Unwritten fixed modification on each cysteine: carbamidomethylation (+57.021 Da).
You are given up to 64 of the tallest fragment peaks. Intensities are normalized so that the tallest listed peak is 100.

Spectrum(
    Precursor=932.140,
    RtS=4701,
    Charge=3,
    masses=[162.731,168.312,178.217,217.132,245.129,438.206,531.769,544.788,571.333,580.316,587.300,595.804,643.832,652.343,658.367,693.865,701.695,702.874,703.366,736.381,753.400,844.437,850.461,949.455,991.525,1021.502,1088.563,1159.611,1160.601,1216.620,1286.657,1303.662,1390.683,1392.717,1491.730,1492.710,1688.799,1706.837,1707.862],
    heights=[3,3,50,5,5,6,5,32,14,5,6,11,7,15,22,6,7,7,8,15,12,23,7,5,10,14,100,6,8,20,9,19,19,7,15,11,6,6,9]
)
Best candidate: QLLHNFPPDQLTSSGAPFWSGPK(gg)R (firm, 99%)
Modifications: a diglycine remnant of ubiquitin on K23 | Formula: C127H188N36O36 | Calculated monoisotopic mass: 2793.3987 Da | Share of listed intensity explained: 76% | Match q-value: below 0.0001 | Protein match: Ubiquitin-like modifier-activating enzyme 1 (UBA1, P22314) | Order taken from the database: Q1-F6, P8-D9, G21-R24
What each peak is:
571.33	y4
658.37	y5
844.44	y6
991.53	y7
1088.56	y8
544.79	y8(2+)
1159.61	y9
580.32	y9(2+)
1216.62	y10
1390.68	y12
1021.50	y18(2+)
753.40	b6
850.46	b7
531.77	b9(2+)
595.80	b10(2+)
1303.66	b11
652.34	b11(2+)
702.87	b12(2+)
1491.73	b13
1706.84	b16
736.38	b6-17
1286.66	b11-17
643.83	b11-17(2+)
693.87	b12-18(2+)
217.13	internal-FP-28
245.13	internal-FP

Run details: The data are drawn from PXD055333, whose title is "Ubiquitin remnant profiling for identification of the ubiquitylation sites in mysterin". Sample organism: Homo sapiens. Recorded for this sample: strain: HEK293T; material: cells; genotype: mysterin RZ finger mutant (H4509A) overexpression; extract: K-ε-GG ubiquitin remnant peptide enrichment. Proteins were subjected to digestion with trypsin. Instrument: Orbitrap Fusion Lumos; fragmentation: HCD.